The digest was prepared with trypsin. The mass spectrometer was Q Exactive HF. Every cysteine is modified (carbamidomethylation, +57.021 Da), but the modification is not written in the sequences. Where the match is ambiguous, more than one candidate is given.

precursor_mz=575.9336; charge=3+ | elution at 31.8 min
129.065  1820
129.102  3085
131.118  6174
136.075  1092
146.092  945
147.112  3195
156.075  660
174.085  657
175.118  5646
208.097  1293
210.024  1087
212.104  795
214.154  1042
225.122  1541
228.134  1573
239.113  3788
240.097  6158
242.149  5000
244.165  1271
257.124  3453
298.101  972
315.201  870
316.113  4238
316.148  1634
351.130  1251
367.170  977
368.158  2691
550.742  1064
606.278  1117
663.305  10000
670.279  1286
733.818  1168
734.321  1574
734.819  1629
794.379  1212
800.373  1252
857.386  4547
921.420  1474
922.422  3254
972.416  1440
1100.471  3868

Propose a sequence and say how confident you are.
LQQQQGADGHGSTNER
Estimated probability: 99%

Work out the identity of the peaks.
y1 (175.118), y5 (606.278), y6 (663.305), y7 (800.373), y8 (857.386), y9 (972.416), y11 (1100.471), y11 2+ (550.742), b2 (242.149), y13-NH3 2+ (670.279), y14-H2O 2+ (733.818), y14-NH3 2+ (734.321), b2-NH3 (225.122), a2 (214.154), int GA (129.065), int QQ (257.124), y14-NH3 2+ 13C (734.819)